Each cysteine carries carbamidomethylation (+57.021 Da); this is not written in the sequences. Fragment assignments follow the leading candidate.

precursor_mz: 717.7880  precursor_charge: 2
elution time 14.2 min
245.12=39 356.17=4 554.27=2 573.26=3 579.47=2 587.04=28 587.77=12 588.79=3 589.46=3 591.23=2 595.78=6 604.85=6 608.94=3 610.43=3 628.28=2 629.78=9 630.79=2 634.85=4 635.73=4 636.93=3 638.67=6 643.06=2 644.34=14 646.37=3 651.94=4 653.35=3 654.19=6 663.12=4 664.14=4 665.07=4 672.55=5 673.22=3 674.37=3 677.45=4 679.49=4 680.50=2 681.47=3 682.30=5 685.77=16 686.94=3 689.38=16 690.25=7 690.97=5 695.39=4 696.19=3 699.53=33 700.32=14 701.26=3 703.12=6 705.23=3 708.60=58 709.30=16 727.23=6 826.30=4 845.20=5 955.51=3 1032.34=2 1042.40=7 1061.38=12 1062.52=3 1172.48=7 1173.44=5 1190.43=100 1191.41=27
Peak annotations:
245.12	y(2) +PE
727.23	y(6)
826.30	y(7) +V
955.51	y(8) +E
1042.40	y(9) +S
682.30	y(12)^2 +SSM[Oxidation]
1061.38	b(10)
1190.43	b(11) +E
644.34	b(12)^2 +P
356.17	y(3)-H2O
629.78	y(11)-H2O^2
591.23	b(6)-H2O
1172.48	b(11)-H2O
708.60	prec-H2O^2
1062.52	b(10) 13C
1173.44	b(11)-H2O 13C
1191.41	b(11) 13C
First choice: ASSM[Oxidation]SEVHTDEPE
Posterior probability: 0.99
Formula: C56H87N15O27S
Calculated mass: 1433.5617 Da
Precursor mass error: -0.1 ppm
Matched intensity: 52%
Measured neutral mass: 1433.561 Da
Cleavage: one end was not made by the enzyme

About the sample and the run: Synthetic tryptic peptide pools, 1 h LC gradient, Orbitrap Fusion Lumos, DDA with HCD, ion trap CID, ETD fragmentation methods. The sample: run type: standard; material: synthetic tryptic peptide pool. Acquired with CID fragmentation. Fragment m/z values are accurate only to about 0.5. Sample: chemically synthesised peptides.